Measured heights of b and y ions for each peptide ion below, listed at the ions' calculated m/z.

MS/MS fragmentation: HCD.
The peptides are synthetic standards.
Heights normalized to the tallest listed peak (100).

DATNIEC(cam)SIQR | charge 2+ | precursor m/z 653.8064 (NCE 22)
[175.12,11] <y1>
[187.07,10] <b2>
[288.12,15] <b3>
[303.18,15] <y2>
[396.69,1] <y6^2>
[402.16,22] <b4>
[416.26,5] <y3>
[453.23,2] <y7^2>
[503.29,15] <y4>
[510.25,10] <y8^2>
[515.25,34] <b5>
[560.77,38] <y9^2>
[596.29,2] <y10^2>
[644.29,9] <b6>
[663.32,37] <y5>
[792.37,100] <y6>
[804.32,3] <b7>
[891.35,1] <b8>
[905.45,26] <y7>
[1004.44,2] <b9>
[1019.49,20] <y8>
[1120.54,4] <y9>
[1132.49,2] <b10>

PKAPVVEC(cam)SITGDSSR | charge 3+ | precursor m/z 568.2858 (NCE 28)
[175.12,5] <y1>
[226.15,16] <b2>
[261.12,1] <y5^2>
[297.19,5] <b3>
[311.64,9] <y6^2>
[349.18,9] <y3>
[361.22,3] <b7^2>
[368.19,3] <y7^2>
[441.23,5] <b8^2>
[464.21,7] <y4>
[484.75,9] <b9^2>
[491.72,6] <y9^2>
[493.31,4] <b5>
[521.23,48] <y5>
[541.29,6] <b10^2>
[591.81,5] <b11^2>
[592.38,10] <b6>
[620.32,8] <b12^2>
[622.28,100] <y6>
[703.83,4] <y13^2>
[721.42,6] <b7>
[735.36,29] <y7>
[739.35,5] <y14^2>
[803.40,3] <y15^2>
[822.40,25] <y8>
[881.45,3] <b8>
[968.49,11] <b9>
[982.43,9] <y9>
[1081.57,3] <b10>
[1111.47,3] <y10>

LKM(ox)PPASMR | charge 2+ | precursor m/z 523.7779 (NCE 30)
[175.12,8] <y1>
[242.19,35] <b2>
[329.67,8] <y6^2>
[389.22,19] <b3>
[403.19,11] <y7^2>
[467.24,15] <y8^2>
[561.28,11] <y5>
[658.33,100] <y6>
[805.37,40] <y7>

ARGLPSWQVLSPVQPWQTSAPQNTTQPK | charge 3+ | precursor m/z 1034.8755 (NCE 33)
[147.11,6] <y1>
[244.17,35] <y2>
[372.22,5] <y3>
[384.71,4] <b7^2>
[398.25,20] <b4>
[448.74,16] <b8^2>
[457.24,15] <y8^2>
[473.27,7] <y4>
[498.27,7] <b9^2>
[574.32,6] <y5>
[582.34,8] <b6>
[598.33,5] <b11^2>
[688.36,11] <y6>
[760.42,6] <b14^2>
[768.42,10] <b7>
[792.39,11] <y14^2>
[816.42,5] <y7>
[896.47,32] <b8>
[913.47,100] <y8>
[984.51,26] <y9>
[995.54,24] <b9>
[1071.54,27] <y10>
[1108.63,29] <b10>
[1172.59,35] <y11>
[1195.66,54] <b11>
[1300.65,21] <y12>
[1391.78,23] <b13>
[1486.73,5] <y13>
[1519.84,56] <b14>
[1583.78,27] <y14>

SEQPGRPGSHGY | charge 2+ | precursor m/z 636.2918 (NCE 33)
[217.08,14] <b2>
[345.14,8] <b3>
[376.16,8] <y3>
[464.23,31] <y9^2>
[528.25,7] <y10^2>
[545.75,9] <b11^2>
[617.27,11] <y6>
[655.32,17] <b6>
[830.39,11] <y8>
[896.42,10] <b9>
[927.44,100] <y9>
[1055.50,10] <y10>

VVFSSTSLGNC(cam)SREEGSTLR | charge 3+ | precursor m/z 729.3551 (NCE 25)
[175.12,3] <y1>
[199.14,16] <b2>
[346.21,2] <b3>
[433.24,3] <b4>
[654.80,3] <y11^2>
[683.31,17] <y12^2>
[708.36,7] <b7>
[739.85,12] <y13^2>
[783.37,20] <y14^2>
[833.89,22] <y15^2>
[877.41,23] <y16^2>
[920.93,47] <y17^2>
[992.50,3] <b10>
[994.46,100] <y18^2>
[1043.99,4] <y19^2>

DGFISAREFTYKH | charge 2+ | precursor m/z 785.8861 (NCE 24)
[156.08,100] <y1>
[284.17,9] <y2>
[320.12,8] <b3>
[433.21,2] <b4>
[447.24,4] <y3>
[548.28,3] <y4>
[562.77,1] <b10^2>
[569.79,3] <y9^2>
[626.33,2] <y10^2>
[695.35,2] <y5>
[699.86,2] <y11^2>
[708.35,5] <b12^2>
[728.37,36] <y12^2>
[747.38,1] <b7>
[876.42,3] <b8>
[980.49,1] <y7>
[1023.49,5] <b9>
[1051.53,1] <y8>
[1124.54,7] <b10>
[1138.56,4] <y9>
[1287.60,15] <b11>
[1415.70,32] <b12>

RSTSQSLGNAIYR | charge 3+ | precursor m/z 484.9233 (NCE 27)
[175.12,5] <y1>
[226.14,1] <y3^2>
[244.14,1] <b2>
[261.66,1] <y4^2>
[280.64,4] <b5^2>
[318.68,2] <y5^2>
[324.16,9] <b6^2>
[338.18,19] <y2>
[345.19,4] <b3>
[347.19,1] <y6^2>
[380.70,1] <b7^2>
[403.73,2] <y7^2>
[409.21,2] <b8^2>
[432.22,9] <b4>
[447.25,1] <y8^2>
[451.27,22] <y3>
[466.23,1] <b9^2>
[501.75,11] <b10^2>
[522.30,19] <y4>
[558.29,1] <b11^2>
[560.28,23] <b5>
[636.35,23] <y5>
[647.31,56] <b6>
[693.37,100] <y6>
[760.39,8] <b7>
[806.45,10] <y7>
[817.42,8] <b8>
[893.48,10] <y8>
[931.46,2] <b9>
[1002.50,2] <b10>

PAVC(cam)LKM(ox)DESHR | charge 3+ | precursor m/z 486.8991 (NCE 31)
[169.10,89] <b2>
[175.12,86] <y1>
[268.17,21] <b3>
[312.18,16] <y2>
[395.66,14] <y6^2>
[399.21,37] <y3>
[428.20,27] <b4>
[459.71,17] <y7^2>
[516.25,28] <y8^2>
[528.25,30] <y4>
[541.28,10] <b5>
[596.27,67] <y9^2>
[643.28,53] <y5>
[645.80,85] <y10^2>
[669.38,16] <b6>
[681.32,100] <y11^2>
[790.31,32] <y6>
[918.41,16] <y7>
[1031.49,11] <y8>

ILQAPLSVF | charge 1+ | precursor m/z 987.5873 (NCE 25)
[166.09,1] <y1>
[227.18,1] <b2>
[265.15,1] <y2>
[352.19,2] <y3>
[355.23,16] <b3>
[426.27,19] <b4>
[465.27,1] <y4>
[523.32,11] <b5>
[562.32,100] <y5>
[633.36,24] <y6>
[636.41,11] <b6>
[723.44,12] <b7>
[761.42,6] <y7>
[822.51,23] <b8>
[874.50,1] <y8>

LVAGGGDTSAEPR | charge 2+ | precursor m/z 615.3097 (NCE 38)
[175.12,7] <y1>
[213.16,45] <b2>
[272.17,72] <y2>
[284.20,3] <b3>
[401.21,5] <y3>
[472.25,11] <y4>
[559.28,19] <y5>
[660.33,42] <y6>
[775.36,7] <y7>
[832.38,10] <y8>
[889.40,16] <y9>
[946.42,47] <y10>
[1017.46,100] <y11>
[1116.53,4] <y12>